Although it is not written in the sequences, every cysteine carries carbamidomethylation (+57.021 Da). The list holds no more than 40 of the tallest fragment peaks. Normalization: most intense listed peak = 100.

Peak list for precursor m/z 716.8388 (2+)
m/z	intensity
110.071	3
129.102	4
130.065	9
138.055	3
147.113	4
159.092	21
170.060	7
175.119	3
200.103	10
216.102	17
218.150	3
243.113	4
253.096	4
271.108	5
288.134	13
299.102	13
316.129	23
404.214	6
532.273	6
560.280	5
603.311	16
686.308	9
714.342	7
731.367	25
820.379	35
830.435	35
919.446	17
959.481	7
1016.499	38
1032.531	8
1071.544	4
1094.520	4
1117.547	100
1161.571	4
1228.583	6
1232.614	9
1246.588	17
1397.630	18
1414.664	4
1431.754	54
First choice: WETGEVQAQS(fo)AAK
Reliability: 90%
Modifications: formylation on S10; Matched intensity: 59%; Bond coverage: 11 of 12; Precursor neutral mass: 1431.663 Da; Order not fixed by the main ion series: S10-A11
Identified fragments:
129.102 → y1-H2O
147.113 → y1
159.092 → imm(W)
200.103 → int(QA)
218.150 → y2
288.134 → a2
316.129 → b2
404.214 → y4
532.273 → y5
603.311 → y6
714.342 → y7-NH3
731.367 → y7
830.435 → y8
959.481 → y9
1016.499 → y10
1117.547 → y11
1228.583 → y12-H2O
1246.588 → y12

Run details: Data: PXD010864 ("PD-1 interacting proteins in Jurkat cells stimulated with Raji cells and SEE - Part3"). Origin (species): Homo sapiens. Affinity purification-mass spectrometry of Twin-Strep-tagged PD-1 expressed in Jurkat T cells to define the PD-1 interactome after contact with Raji B cells, with or without PD-L1 and the superantigen SEE. Cells were lysed before or 2 and 5 min after contact, with untagged PD-1 Jurkat cells as specificity controls, in three biological replicates. The runs here are peak lists from data-dependent runs used for spectral library building. Experimental condition: strain: Jurkat T cells with Raji B cells; material: cell lysate; extract: Strep-Tactin affinity purification of PD-1 complexes. Digest: trypsin. Instrument used: Orbitrap Fusion Lumos. Note that fragments of known charge are reported as if singly charged.